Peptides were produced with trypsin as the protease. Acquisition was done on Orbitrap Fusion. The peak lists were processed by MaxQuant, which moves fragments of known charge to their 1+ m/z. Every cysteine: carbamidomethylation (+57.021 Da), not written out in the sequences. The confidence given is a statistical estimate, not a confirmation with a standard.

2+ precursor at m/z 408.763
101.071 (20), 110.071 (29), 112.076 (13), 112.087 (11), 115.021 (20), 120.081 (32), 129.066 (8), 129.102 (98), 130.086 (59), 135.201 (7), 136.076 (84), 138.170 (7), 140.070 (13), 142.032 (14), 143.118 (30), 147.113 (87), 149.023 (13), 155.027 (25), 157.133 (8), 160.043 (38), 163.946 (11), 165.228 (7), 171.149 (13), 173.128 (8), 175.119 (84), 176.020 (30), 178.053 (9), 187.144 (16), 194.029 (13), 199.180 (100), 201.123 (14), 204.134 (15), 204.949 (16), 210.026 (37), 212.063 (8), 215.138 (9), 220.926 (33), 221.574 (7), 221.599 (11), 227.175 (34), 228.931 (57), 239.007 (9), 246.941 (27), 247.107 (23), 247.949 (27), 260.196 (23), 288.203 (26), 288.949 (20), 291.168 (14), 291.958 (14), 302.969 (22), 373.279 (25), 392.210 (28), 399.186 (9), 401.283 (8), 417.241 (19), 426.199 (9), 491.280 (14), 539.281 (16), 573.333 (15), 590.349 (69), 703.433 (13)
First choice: ILVVTSGK
Posterior probability: 99%
Next best: none close
Molecular formula: C37H69N9O11
Intensity explained: 34%
Bonds covered: 7 of 7
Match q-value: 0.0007
Measured neutral mass: 815.511 Da
Residues whose order the peaks leave open: none
Annotated peaks:
ion	m/z
y1	147.113
y2	204.134
y3	291.168
y4	392.210
y5	491.280
y6	590.349
y7	703.433
b2	227.175
y1-H2O	129.102
y1-NH3	130.086
a2	199.180